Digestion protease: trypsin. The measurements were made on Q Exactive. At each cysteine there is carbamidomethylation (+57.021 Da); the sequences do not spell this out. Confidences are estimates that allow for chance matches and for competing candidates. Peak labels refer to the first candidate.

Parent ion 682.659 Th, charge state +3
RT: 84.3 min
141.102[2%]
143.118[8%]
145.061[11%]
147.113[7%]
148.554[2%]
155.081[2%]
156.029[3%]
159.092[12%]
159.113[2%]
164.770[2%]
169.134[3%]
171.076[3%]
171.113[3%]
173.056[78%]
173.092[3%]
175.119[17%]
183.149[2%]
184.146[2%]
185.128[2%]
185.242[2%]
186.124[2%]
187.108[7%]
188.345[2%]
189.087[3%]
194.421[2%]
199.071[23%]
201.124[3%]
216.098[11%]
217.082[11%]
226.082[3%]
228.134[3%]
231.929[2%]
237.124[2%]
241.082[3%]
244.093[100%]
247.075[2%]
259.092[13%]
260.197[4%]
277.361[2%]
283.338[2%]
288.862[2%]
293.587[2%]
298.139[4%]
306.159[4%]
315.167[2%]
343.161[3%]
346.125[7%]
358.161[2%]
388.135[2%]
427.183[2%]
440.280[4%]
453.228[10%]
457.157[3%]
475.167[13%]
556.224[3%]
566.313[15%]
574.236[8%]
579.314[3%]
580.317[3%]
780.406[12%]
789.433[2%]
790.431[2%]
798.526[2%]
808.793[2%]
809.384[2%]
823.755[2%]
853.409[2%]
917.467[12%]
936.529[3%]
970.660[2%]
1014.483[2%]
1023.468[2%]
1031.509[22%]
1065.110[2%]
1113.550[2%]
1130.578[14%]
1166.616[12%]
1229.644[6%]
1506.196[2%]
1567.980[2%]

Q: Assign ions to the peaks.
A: y1 +R 175.119, y2 +M 306.159, y3 +F 453.228, y4 +I 566.313, y6 +VD 780.406, y7 +H 917.467, y8 +N 1031.509, y9 +V 1130.578, y10 +V 1229.644, b2 +DG 173.056, b3 +A 244.093, b4 +V 343.161, y8-NH3 1014.483, y9-NH3 1113.550, b3-H2O 226.082, a2 145.061, a3 216.098, a4 315.167, int AV-CO 143.118, int VS-CO 159.113, int AV 171.113, int VS 187.108, int SE-CO 189.087, int SE-H2O 199.071, int SE 217.082, int GAV 228.134, int EE-H2O 241.082, int EE 259.092, int SEE 346.125, int EEV 358.161, int EEE 388.135, int SEEE 475.167

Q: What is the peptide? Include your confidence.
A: DGAVSEEEVVNHVDIFMR, confident

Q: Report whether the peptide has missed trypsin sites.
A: Count: 0.

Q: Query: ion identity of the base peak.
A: The peak at m/z 244.093 is b3: the first 3 residues (DGA), charge 1+.

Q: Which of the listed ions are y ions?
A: y1, y2, y3, y4, y6, y7, y8, y9 and y10.

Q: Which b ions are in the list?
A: b2, b3 and b4.